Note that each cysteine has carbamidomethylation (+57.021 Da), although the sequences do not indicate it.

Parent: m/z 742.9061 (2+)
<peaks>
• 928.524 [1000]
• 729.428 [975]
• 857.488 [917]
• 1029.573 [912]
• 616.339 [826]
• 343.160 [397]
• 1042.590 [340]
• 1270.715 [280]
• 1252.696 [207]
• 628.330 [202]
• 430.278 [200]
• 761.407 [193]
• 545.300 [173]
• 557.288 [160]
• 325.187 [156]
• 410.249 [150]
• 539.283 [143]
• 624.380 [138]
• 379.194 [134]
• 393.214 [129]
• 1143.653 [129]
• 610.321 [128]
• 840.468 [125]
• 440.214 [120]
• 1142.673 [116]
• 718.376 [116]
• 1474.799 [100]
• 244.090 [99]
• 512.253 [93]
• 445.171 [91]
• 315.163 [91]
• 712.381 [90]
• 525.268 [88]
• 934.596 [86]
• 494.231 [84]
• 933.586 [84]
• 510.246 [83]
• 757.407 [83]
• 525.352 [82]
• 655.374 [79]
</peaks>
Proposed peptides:
1. VDQLTAQLADLAAR, firm, 99%
PTMs: none
Elemental formula: C63H109N19O22
Error: -1.2 ppm
Backbone bonds with an ion: 9 of 13
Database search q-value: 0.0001
From protein: Vinculin (VCL, P18206)
Position in protein: 548-561
Species: Homo sapiens
Neutral mass: 1483.798 Da
Fragment ions:
* 315.163 = a3
* 343.160 = b3
* 430.278 = y4
* 539.283 = b5-H2O
* 545.300 = y5
* 557.288 = b5
* 610.321 = b6-H2O
* 616.339 = y6
* 628.330 = b6
* 729.428 = y7
* 840.468 = y8-NH3
* 857.488 = y8
* 928.524 = y9
* 1029.573 = y10
* 1142.673 = y11
* 1252.696 = y12-H2O
* 1270.715 = y12

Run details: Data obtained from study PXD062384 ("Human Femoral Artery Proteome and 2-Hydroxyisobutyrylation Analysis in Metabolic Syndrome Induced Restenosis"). The sample material stems from Homo sapiens. The sample was digested using trypsin. Spectrometer: timsTOF Pro. Fragments with a clear isotope pattern were recalculated as singly charged ions.